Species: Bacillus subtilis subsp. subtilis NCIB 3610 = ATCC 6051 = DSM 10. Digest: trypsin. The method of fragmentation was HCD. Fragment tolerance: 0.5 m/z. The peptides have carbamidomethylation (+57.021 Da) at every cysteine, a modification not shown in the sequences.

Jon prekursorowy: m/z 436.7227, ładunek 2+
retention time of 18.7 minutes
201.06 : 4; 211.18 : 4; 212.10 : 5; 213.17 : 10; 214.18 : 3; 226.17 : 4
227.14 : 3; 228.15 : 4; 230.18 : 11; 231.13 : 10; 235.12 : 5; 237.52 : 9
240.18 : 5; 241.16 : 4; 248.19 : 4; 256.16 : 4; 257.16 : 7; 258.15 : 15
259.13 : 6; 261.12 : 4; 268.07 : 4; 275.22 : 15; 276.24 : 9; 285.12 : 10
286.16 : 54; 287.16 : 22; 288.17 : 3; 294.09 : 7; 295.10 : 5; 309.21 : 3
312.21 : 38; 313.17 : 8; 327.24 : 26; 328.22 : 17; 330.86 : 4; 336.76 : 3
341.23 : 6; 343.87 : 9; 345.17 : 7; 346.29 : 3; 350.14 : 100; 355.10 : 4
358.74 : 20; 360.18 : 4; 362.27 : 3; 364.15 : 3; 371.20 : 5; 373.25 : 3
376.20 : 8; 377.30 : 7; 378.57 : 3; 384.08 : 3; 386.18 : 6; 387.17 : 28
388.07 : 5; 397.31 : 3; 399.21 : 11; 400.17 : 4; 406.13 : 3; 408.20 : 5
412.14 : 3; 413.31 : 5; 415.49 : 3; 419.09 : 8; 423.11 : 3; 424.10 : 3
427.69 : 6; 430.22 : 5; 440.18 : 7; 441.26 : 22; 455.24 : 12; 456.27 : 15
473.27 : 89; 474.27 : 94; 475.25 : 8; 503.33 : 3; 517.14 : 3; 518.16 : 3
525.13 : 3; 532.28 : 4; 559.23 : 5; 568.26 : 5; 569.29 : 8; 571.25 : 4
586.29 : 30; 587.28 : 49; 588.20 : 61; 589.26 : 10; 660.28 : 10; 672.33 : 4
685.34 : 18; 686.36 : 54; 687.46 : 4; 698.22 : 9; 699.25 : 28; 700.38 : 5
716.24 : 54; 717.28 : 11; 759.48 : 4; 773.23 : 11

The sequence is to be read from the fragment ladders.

Precursor record: m/z 436.7227 | charge 2+ | neutral mass 871.431 Da.

y-ion ladder, read starting at the C-terminus, from H2O plus a proton (19.018):
y2 312.21: +293.19 = a gap (could be H + R, in either order)
y3 441.26: +129.05 = E
y4 588.20: +146.94 = F
y5 716.24: +128.04 = K/Q
Mass difference, last y ion to MH+: 156.20 = a gap (could be R, or G + V, in either order)

b series from the N-terminal end, starting value H+ (1.007):
b ion 285.12: +284.11 = a gap (could be F + H, or H + M(+15.99), or K/Q + R, in either order)
b ion 698.22: +413.10 = a stretch of undetermined residues
Interval from the last b ion to the full peptide (MH+ less H2O): 156.21 = R

Given the precursor mass, the b ion at 698.22 and the y ion at 312.21 break bonds that are 136.98 apart: H

Reading, N- to C-terminus: <156.20>(K/Q)FEHR (unresolved stretches are given as masses).

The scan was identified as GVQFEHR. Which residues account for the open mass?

156.20: GV, 156.090 by calculation
Calculated mass 871.430 Da; observed 871.431 Da.

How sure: 0.99
Assignments:
257.16,a(3)
268.07,b(3)-NH3
285.12,b(3)
312.21,y(2)
358.74,y(5)++
441.26,y(3)
588.20,y(4)
589.26,y(4) isotope
698.22,b(6)
699.25,y(5)-NH3
700.38,y(5)-NH3 isotope
716.24,y(5)
717.28,y(5) isotope